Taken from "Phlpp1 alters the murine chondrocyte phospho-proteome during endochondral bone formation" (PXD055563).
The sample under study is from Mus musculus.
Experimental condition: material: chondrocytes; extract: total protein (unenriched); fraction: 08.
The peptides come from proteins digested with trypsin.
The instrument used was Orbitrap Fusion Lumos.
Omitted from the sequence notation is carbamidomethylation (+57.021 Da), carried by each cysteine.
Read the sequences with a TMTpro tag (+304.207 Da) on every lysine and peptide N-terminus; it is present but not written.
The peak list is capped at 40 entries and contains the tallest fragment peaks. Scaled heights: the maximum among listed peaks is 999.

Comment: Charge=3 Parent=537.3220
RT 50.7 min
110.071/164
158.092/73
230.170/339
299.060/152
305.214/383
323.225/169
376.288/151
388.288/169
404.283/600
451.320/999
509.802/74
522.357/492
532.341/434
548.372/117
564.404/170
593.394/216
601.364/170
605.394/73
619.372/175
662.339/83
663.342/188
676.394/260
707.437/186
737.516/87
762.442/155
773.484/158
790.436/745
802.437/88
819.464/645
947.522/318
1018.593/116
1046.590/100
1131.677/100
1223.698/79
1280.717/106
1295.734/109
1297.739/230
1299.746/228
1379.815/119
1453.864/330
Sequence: VQSGNINAAK
Confidence: 99%
PTMs: only the fixed ones; Formula: C57[13C]14H122N16[15N]4O21; Mass error: -0.2 ppm; Cleavages seen: 9 of 9; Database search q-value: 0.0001; Order taken from the database: none
Interpreted peaks: 451.32 is y1, 522.36 is y2, 593.39 is y3, 707.44 is y4, 404.28 is b1, 532.34 is b2, 619.37 is b3, 676.39 is b4, 790.44 is b5, 601.36 is b3-H2O, 376.29 is a1, 762.44 is a5, 305.21 is intact tag